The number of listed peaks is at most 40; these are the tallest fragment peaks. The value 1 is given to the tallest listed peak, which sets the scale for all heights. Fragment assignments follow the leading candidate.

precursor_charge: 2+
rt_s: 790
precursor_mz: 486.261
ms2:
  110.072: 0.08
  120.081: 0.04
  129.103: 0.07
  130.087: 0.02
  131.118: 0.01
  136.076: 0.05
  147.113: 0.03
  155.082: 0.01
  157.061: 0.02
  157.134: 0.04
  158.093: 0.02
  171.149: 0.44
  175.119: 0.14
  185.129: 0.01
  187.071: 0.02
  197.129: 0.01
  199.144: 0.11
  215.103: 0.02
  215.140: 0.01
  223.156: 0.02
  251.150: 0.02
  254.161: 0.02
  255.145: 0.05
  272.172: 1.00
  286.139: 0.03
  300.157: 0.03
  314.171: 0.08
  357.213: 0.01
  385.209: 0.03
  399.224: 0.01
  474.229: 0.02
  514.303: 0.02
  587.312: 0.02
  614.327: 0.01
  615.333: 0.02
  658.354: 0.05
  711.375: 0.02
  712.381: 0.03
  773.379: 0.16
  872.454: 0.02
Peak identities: 175.119 = y1, 272.172 = y2, 474.229 = y4, 587.312 = y5, 658.354 = y6, 773.379 = y7, 872.454 = y8, 199.144 = b2, 314.171 = b3, 385.209 = b4, 158.093 = y1-NH3, 254.161 = y2-H2O, 255.145 = y2-NH3, 171.149 = a2, 357.213 = a4, 157.134 = int. AL-CO, 185.129 = int. AL, 187.071 = int. DA, 215.103 = int. VD, 286.139 = int. VDA, 300.157 = int. DAL, 399.224 = int. VDAL
Putative peptide: VVDALSDPR
Probability correct: 99%
Mods: none
Elemental formula: C41H70N12O15
Calculated monoisotopic mass: 970.5084 Da
Matched intensity: 82%
Backbone bonds with an ion: 7 of 8
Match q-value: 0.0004

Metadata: Protease for the digest: trypsin. Acquired on Q Exactive.